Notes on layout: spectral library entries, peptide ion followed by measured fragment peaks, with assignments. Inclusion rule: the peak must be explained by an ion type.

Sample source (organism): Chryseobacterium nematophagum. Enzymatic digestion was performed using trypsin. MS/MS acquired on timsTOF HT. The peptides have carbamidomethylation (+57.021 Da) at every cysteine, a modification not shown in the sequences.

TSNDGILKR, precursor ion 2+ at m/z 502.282
293.7025 5% "y_5(2+)"; 303.2172 5% "y_2"
399.2682 3% "y_3-NH3"; 400.1807 9% "NDGI internal"
408.2393 14% "y_7(2+)"; 416.2968 24% "y_3"
418.1561 11% "b_4"; 451.7575 21% "y_8(2+)"
457.1637 3% "b_5-H2O"; 493.7626 6% "parent-NH3(2+)"
529.3818 18% "y_4"; 560.2659 6% "a_6"
569.3831 6% "y_5-NH3"; 586.4036 78% "y_5"
588.2670 5% "b_6"; 683.4211 5% "y_6-H2O"
701.4324 64% "y_6"; 797.4609 5% "y_7-H2O"
798.4471 66% "y_7-NH3"; 815.4738 100% "y_7"
884.4873 15% "y_8-H2O"; 885.4903 23% "y_8-NH3"
902.5094 40% "y_8"
Assignment confidence: 0.99